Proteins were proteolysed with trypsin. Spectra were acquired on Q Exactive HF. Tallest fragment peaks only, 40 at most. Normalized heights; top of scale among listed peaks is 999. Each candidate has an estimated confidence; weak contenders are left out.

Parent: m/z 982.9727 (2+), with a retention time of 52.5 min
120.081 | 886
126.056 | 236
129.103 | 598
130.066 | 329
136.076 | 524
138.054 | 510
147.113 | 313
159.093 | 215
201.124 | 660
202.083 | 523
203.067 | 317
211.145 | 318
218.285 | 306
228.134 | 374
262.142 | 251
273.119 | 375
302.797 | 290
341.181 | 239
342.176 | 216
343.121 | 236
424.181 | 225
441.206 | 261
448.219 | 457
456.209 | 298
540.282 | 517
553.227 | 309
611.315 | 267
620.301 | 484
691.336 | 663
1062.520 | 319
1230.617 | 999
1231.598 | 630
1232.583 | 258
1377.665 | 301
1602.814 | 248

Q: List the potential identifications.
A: SDLNSAFPAGTNVAATWDK [0.99]

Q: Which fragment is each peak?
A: 120.081: Imm-F, 129.103: y1-H2O, 147.113: y1, 159.093: Imm-W, 203.067: b2, 262.142: y2, 273.119: int NSA, 441.206: int PAGTN, 448.219: y3, 620.301: y5, 691.336: y6, 1062.520: y10, 1230.617: y12, 1377.665: y13